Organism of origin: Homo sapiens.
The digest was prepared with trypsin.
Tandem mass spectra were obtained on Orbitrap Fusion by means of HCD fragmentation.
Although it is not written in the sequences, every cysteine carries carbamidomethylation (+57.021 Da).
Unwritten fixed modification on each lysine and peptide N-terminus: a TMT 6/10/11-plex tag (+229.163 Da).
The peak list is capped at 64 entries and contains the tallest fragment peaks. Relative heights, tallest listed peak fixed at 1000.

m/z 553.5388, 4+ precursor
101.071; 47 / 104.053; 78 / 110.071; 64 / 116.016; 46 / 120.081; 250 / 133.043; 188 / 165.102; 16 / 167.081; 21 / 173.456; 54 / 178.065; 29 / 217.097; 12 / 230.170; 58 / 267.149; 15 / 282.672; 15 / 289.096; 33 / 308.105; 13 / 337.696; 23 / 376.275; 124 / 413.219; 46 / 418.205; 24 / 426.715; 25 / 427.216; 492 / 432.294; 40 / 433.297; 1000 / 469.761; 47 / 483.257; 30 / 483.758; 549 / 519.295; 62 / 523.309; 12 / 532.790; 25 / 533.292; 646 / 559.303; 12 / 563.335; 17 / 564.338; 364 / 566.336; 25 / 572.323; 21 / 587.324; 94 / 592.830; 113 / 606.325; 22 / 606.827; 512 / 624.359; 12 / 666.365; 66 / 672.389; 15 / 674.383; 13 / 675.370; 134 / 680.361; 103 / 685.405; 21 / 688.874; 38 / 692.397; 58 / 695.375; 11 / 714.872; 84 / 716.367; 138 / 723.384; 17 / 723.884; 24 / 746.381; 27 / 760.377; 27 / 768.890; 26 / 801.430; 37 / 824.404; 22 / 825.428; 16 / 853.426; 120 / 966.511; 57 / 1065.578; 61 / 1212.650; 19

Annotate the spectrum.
{"y1": 376.275, "y2": 433.297, "y3": 564.338, "y3++": 282.672, "y4": 692.397, "y5++": 426.715, "b3": 587.324, "b4": 716.367, "b5": 853.426, "b5++": 427.216, "b6": 966.511, "b6++": 483.758, "b7": 1065.578, "b7++": 533.292, "b8": 1212.650, "b8++": 606.827, "b9++": 680.361, "b10++": 760.377, "b11++": 824.404, "y4-H2O": 674.383, "y4-NH3": 675.370, "a5": 825.428, "internal CQ": 289.096, "internal FC": 308.105, "imm Q": 101.071, "imm M": 104.053, "imm H": 110.071, "imm F": 120.081, "imm C(cam)": 133.043, "whole tag": 230.170}

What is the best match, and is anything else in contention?
  LEDEHLVFFCQMGK (99%)

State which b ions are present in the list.
b3, b4, b5, b6, b7, b8, b9, b10 and b11.

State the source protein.
Thiosulfate:glutathione sulfurtransferase (TSTD1, Q8NFU3), residues 70 to 83.

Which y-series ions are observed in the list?
y1, y2, y3, y4 and y5.

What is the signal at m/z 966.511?
The ion b6 gives the peak at m/z 966.511; it corresponds to the first 6 residues (LEDEHL), charge 1+.